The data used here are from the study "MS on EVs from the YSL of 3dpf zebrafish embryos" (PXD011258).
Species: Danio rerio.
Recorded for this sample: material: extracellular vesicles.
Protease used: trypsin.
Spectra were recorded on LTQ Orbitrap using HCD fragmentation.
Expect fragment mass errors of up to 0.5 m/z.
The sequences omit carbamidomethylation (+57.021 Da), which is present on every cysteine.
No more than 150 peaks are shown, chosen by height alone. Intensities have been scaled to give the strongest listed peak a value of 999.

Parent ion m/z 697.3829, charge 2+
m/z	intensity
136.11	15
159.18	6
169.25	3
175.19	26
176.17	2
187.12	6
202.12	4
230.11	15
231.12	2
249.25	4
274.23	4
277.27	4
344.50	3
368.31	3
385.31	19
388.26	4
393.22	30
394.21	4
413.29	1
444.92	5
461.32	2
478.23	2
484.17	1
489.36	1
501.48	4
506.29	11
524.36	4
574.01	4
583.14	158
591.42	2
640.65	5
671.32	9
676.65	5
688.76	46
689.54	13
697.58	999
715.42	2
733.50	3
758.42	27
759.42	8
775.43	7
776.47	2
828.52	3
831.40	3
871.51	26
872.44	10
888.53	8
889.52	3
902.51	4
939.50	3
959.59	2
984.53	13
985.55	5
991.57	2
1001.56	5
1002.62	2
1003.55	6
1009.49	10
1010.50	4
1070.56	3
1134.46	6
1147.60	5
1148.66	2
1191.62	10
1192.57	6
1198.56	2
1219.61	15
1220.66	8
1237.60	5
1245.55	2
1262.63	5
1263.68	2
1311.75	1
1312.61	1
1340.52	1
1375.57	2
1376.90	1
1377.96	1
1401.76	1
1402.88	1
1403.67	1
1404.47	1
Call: NDYLLSFRPIR (firm)
Mods: none
Elemental formula: C64H100N18O17
Calculated mass: 1392.7514 Da
Share of listed intensity explained: 30%
Bond coverage: 6 of 10
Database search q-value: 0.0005
Organism: Danio rerio
Order not shown by the fragments: N1-D2, S6-R8, P9-I10
Fragment assignments: 583.14 [y(9)(2+)], 688.76 [precursor-H2O(2+)], 393.22 [b(3)], 758.42 [y(6)-NH3], 175.19 [y(1)], 871.51 [y(7)-NH3], 385.31 [y(3)], 230.11 [b(2)], 1219.61 [b(10)], 136.11 [imm. Y], 506.29 [b(4)], 1009.49 [b(8)], 872.44 [y(7)-NH3 isotope], 1191.62 [a(10)], 888.53 [y(7)], 1220.66 [b(10) isotope], 759.42 [y(6)-NH3 isotope], 775.43 [y(6)], 1001.56 [y(8)], 444.92 [y(7)(2+)], 501.48 [y(8)(2+)], 524.36 [y(4)-NH3], 1010.50 [b(8) isotope], 388.26 [y(6)(2+)], 394.21 [b(3) isotope], 202.12 [a(2)], 889.52 [y(7) isotope], 1002.62 [y(8) isotope], 776.47 [y(6) isotope]